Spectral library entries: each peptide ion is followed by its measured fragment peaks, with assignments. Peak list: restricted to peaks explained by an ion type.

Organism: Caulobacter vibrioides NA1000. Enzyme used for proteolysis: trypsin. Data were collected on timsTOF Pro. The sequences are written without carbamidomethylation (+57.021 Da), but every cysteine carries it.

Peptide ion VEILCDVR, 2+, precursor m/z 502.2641
201.124 8 (a(2)+)
229.116 15 (b(2)+)
274.186 14 (y(2)+)
342.198 5 (b(3)+)
387.203 3 (internal ILC)
389.149 2 (internal LCD)
389.219 3 (y(3)+)
549.243 34 (y(4)+)
662.329 77 (y(5)+)
775.415 100 (y(6)+)
904.458 26 (y(7)+)
ID confidence: 99%

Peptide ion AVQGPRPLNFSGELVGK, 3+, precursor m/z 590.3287
416.289 3 (y(4)+)
418.730 11 (y(8)++)
533.624 17 (y(15)+++)
566.654 7 (y(16)+++)
584.323 12 (b(11)++)
602.349 46 (y(6)+)
671.365 4 (y(7)-H2O+)
689.378 32 (y(7)+)
707.399 22 (y(13)++)
727.399 5 (y(14)-NH3++)
836.457 7 (y(8)+)
950.494 4 (y(9)+)
1396.754 4 (y(13)-NH3+)
1470.809 87 (y(14)+)
1580.852 57 (y(15)-H2O+)
1598.860 100 (y(15)+)
ID confidence: 99%